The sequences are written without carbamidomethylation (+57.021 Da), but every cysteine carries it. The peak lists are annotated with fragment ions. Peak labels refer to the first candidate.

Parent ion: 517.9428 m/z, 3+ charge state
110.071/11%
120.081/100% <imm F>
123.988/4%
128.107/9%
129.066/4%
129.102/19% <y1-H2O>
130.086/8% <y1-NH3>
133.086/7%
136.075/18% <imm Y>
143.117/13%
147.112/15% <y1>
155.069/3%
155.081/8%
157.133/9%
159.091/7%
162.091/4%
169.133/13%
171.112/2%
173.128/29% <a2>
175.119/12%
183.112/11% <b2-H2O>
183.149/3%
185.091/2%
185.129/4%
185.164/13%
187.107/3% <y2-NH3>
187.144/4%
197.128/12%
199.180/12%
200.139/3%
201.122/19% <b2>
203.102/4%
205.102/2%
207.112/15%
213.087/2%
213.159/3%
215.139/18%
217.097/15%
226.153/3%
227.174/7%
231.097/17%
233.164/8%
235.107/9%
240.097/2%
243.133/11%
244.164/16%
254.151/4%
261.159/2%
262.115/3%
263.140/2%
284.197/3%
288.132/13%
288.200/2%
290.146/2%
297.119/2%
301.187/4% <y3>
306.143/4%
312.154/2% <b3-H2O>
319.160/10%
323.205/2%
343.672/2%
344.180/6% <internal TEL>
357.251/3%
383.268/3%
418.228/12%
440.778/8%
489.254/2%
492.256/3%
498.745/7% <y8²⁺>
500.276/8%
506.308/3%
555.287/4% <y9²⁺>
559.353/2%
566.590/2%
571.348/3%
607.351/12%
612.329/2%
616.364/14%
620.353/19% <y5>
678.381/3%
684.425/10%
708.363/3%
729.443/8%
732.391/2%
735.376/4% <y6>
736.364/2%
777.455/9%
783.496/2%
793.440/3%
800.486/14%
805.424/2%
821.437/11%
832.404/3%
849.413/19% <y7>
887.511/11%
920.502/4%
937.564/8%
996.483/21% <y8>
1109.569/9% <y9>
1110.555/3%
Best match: VTELLFNDYRPGK (very high, 98%)
Modified residues: none; Bond coverage: 8 of 12

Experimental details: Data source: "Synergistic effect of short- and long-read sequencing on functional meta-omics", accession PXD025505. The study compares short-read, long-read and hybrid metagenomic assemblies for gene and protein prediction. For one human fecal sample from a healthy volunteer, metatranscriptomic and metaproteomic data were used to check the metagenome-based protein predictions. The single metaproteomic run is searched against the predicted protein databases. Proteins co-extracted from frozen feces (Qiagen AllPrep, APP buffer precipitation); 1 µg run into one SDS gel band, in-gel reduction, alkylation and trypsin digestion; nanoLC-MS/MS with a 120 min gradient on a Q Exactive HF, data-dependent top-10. Enzyme used for proteolysis: trypsin. The peptides were measured on Q Exactive HF.